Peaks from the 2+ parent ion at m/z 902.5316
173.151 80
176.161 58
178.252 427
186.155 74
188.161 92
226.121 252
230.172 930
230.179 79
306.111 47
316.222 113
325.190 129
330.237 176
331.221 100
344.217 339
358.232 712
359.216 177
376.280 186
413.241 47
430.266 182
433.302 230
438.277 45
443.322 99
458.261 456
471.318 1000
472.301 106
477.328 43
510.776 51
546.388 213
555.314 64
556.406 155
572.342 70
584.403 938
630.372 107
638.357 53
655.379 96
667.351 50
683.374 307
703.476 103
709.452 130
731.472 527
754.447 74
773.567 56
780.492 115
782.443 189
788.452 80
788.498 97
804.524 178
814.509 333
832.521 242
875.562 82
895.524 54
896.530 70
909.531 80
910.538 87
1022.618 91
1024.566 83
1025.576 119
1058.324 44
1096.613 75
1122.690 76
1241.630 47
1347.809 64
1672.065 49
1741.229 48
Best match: [TMT6plex]-NNPQVIEAYLGK[TMT6plex] [confident]
Calculated monoisotopic mass: 1803.0296 Da | Cleavages seen: 11 of 11 | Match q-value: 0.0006
Annotation:
376.280: y1
433.302: y2
546.388: y3
709.452: y4
780.492: y5
909.531: y6
1022.618: y7
344.217: b1
458.261: b2
555.314: b3
683.374: b4
782.443: b5
895.524: b6
1024.566: b7
316.222: a1
430.266: a2
655.379: a4
754.447: a5
325.190: internal PQV
413.241: internal VIEA
438.277: internal PQVI
638.357: internal PQVIEA
230.172: cleaved tag
910.538: y6 iso1

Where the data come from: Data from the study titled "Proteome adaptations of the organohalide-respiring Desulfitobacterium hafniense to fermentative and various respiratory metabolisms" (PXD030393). organism=Desulfitobacterium hafniense DCB-2. Sample details: strain: DCB-2; material: cells; extract: OFF-Gel peptide fraction; fraction: 07. The digest was prepared with trypsin. MS instrument: Orbitrap Fusion Lumos | fragmentation: HCD.